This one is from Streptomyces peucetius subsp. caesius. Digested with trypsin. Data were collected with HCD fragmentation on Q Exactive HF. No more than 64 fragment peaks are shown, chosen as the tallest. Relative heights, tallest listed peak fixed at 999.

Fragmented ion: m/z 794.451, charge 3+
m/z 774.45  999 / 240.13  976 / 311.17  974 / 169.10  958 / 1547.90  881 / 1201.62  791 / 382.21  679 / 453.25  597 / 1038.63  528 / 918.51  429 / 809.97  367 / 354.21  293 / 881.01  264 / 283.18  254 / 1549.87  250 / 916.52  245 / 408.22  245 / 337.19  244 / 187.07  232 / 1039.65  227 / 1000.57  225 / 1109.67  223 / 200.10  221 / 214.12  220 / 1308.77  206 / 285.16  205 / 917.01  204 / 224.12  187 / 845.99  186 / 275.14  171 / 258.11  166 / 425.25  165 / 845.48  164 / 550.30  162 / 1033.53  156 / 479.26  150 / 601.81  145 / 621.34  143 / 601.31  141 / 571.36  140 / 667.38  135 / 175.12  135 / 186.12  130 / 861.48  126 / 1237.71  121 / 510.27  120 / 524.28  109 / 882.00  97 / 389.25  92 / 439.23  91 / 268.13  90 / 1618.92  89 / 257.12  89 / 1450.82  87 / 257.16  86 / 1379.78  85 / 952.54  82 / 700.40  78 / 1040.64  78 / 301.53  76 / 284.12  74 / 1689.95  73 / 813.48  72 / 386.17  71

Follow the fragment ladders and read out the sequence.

The neutral mass is 2380.331 Da for the 3+ precursor at m/z 794.451.

The y ions, taken from the C-terminus, build up from water plus a proton (19.018):
y1 175.12: +156.10 = R
y 571.36: +396.24 = residues left unassigned
y 700.40: +129.04 = E
y 813.48: +113.08 = L/I
y 1038.63: +225.15 = possibly K + P
y 1109.67: +71.04 = A
y 1237.71: +128.04 = Q
y 1379.78: +142.07 = a mass that would fit A + A
y 1450.82: +71.04 = A
y 1618.92: +168.10 = possibly A + P
y 1689.95: +71.03 = A
Remaining mass between the last y ion and MH+: 691.39 = residues left unassigned

Series: b; read from: N-terminus; start: a proton (1.007):
b 214.12: +213.11 = possibly G + R, or N + V
b 311.17: +97.05 = P
b 382.21: +71.04 = A
b 479.26: +97.05 = P
b 550.30: +71.04 = A
b 621.34: +71.04 = A

From b 621.34, y 1689.95 and the neutral mass: 71.06 = A

These singly charged ions give only part of the sequence: <213.11>PAPAAAA<168.10>A<142.07>QA<225.15>LE<396.24>R. L is written for L/I.

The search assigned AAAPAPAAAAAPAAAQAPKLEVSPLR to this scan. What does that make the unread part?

213.11 Da is AAA, whose residues add up to 213.111.
168.10 Da is AP, whose residues add up to 168.090.
142.07 Da is AA, whose residues add up to 142.074.
225.15 Da is PK, whose residues add up to 225.148.
396.24 Da is VSPL, whose residues add up to 396.237.
Peptide mass: 2380.323 Da (calculated).

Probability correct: 99%
Fragment assignments:
| m/z | ion |
|---|---|
| 774.45 | y15^2 |
| 240.13 | internal AAP |
| 311.17 | b4 |
| 169.10 | internal AP |
| 1547.90 | y15 |
| 382.21 | b5 |
| 453.25 | internal PAAAAA |
| 1038.63 | y9 |
| 809.97 | y16^2 |
| 354.21 | a5 |
| 881.01 | y18^2 |
| 283.18 | a4 |
| 916.52 | y19^2 |
| 408.22 | internal PAPAA |
| 337.19 | internal APAP |
| 1000.57 | y21^2 |
| 1109.67 | y10 |
| 200.10 | internal AQ |
| 214.12 | b3 |
| 1308.77 | y12 |
| 285.16 | internal AAAA |
| 845.99 | y17^2+i |
| 425.25 | internal QAPK |
| 845.48 | y17^2 |
| 550.30 | b7 |
| 479.26 | b6 |
| 621.34 | b8 |
| 571.36 | y5 |
| 175.12 | y1 |
| 186.12 | a3 |
| 1237.71 | y11 |
| 510.27 | internal PAAAQA |
| 439.23 | internal PAAAQ |
| 1618.92 | y16 |
| 1450.82 | y14 |
| 1379.78 | y13 |
| 700.40 | y6 |
| 1689.95 | y17 |
| 813.48 | y7 |
Another precursor seems to contribute: ADAQPADGPEFVTLR/2 at m/z 793.89, with b2 187.07, b3 258.11, b4 386.17, y3 389.25, y7 861.48, y8 918.51, y9 1033.53, y11 1201.62